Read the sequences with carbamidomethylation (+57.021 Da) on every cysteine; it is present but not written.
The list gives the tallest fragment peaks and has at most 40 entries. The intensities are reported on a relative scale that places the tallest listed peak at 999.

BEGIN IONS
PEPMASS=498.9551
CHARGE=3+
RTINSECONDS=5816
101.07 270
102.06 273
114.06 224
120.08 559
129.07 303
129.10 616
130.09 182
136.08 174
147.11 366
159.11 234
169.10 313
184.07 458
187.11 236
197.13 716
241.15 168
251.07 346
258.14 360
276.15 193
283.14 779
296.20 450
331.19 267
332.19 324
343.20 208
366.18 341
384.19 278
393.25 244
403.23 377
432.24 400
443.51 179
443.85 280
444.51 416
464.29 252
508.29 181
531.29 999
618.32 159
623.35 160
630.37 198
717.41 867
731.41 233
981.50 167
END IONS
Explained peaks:
147.11 → y1 +K
276.15 → y2 +E
432.24 → y4 +GV
717.41 → y7 +SVV
197.13 → b2 +[Delta:H(2)C(2)]-LG
296.20 → b3 +V
393.25 → b4 +P
464.29 → b5 +A
129.10 → y1-18
130.09 → y1-17
258.14 → y2-18
283.14 → int PAN
343.20 → int SVVG
384.19 → int PANT
102.06 → imm E
Candidates, best first: {"[Delta:H(2)C(2)]-LGVPANTVSVVGVEK": "90%"}
Modifications: an acetaldehyde adduct on the N-terminus
Monoisotopic mass: 1493.8453 Da
Precursor mass error: -1.3 ppm
Intensity explained: 45%
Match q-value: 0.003
Protein: Cystatin domain-containing protein (D9Q98_009948, A0A9D4TFQ7)
Position in protein: 27-41
Organism: Chlorella vulgaris
Measured neutral mass: 1493.843 Da
Residues whose order the peaks leave open: L1-G2, N6-V8, S9-V11, G12-V13

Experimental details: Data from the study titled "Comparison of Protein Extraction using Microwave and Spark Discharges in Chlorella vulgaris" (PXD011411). organism=Chlorella vulgaris. The peptides come from proteins digested with trypsin. Run on Q Exactive, fragmented with HCD.